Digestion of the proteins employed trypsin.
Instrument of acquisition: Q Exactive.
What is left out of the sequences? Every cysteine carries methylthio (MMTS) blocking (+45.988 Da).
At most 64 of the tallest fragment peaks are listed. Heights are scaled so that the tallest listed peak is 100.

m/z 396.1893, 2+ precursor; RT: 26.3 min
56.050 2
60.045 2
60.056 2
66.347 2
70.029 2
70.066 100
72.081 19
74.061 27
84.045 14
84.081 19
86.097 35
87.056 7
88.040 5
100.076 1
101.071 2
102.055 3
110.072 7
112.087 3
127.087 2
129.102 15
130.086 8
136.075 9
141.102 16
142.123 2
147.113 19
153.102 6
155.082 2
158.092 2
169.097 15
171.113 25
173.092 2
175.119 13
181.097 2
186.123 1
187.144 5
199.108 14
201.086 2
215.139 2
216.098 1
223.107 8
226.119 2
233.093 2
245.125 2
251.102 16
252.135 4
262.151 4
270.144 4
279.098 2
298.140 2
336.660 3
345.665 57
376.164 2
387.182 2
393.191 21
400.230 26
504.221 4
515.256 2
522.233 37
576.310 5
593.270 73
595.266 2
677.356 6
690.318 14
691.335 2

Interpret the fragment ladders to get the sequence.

In neutral form, the 2+ precursor at m/z 396.1893 has a mass of 790.364 Da.

Series: y; read from: C-terminus; start: water plus a proton (19.018):
y1 175.119: +156.101 = R
y2 262.151: +87.032 = S
y3 393.191: +131.040 = M
y4 522.233: +129.042 = E
y5 593.270: +71.037 = A
y6 690.318: +97.048 = P
Final y -> MH+: 101.05 = T

b-ion series, N-terminus onward, starting at 1.007 (a proton):
b2 199.108: +198.101 = tentatively P + T, order unknown
b3 270.144: +71.036 = A

The matching sequence is TPAEMSR, which has a calculated mass of 790.364 Da.

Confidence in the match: 0.99
Fragment ions:
m/z 175.119: y1
m/z 262.151: y2
m/z 393.191: y3
m/z 522.233: y4
m/z 593.270: y5
m/z 690.318: y6
m/z 345.665: y6(2+)
m/z 199.108: b2
m/z 270.144: b3
m/z 158.092: y1-NH3
m/z 245.125: y2-NH3
m/z 376.164: y3-NH3
m/z 504.221: y4-H2O
m/z 336.660: y6-H2O(2+)
m/z 181.097: b2-H2O
m/z 252.135: b3-H2O
m/z 74.061: a1
m/z 171.113: a2
m/z 387.182: parent-H2O(2+)
m/z 141.102: internal PA-CO
m/z 169.097: internal PA
m/z 173.092: internal AE-CO
m/z 201.086: internal AE
m/z 298.140: internal PAE
m/z 60.045: imm(S)
m/z 70.066: imm(P)
m/z 84.045: imm(E-H2O)
m/z 102.055: imm(E)
m/z 112.087: imm(R-NH3)